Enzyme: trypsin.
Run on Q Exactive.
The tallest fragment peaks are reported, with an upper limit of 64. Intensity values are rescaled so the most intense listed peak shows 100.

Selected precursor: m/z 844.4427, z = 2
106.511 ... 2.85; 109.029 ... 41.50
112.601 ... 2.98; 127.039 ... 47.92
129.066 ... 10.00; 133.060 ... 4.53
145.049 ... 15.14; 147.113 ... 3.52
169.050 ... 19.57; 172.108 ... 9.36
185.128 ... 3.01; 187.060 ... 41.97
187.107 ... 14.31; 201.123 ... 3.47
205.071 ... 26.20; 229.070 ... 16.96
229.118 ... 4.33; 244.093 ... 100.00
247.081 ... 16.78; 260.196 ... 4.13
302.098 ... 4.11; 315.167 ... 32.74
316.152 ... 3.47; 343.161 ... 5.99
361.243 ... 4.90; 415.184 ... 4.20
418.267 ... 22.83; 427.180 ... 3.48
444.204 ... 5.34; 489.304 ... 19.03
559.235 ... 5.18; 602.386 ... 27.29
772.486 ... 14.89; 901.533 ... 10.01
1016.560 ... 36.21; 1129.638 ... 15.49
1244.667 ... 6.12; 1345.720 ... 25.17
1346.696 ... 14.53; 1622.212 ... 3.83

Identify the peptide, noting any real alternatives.
1. AGDVTDIDEGILAGTLK (0.99)

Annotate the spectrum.
129.066	b2
147.113	y1
185.128	internal LA
201.123	internal VT
229.118	internal DI
244.093	b3
260.196	y2
302.098	internal DEG
315.167	a4
316.152	internal DVT
343.161	b4
361.243	y3
415.184	internal IDEG
418.267	y4
444.204	b5
489.304	y5
559.235	b6
602.386	y6
772.486	y8
901.533	y9
1016.560	y10
1129.638	y11
1244.667	y12
1345.720	y13

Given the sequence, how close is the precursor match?
Taking 844.4411 as the calculated m/z, the error equals +1.9 ppm.

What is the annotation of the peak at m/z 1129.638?
The peak at m/z 1129.638 is y11: the last 11 residues (IDEGILAGTLK), charge 1+.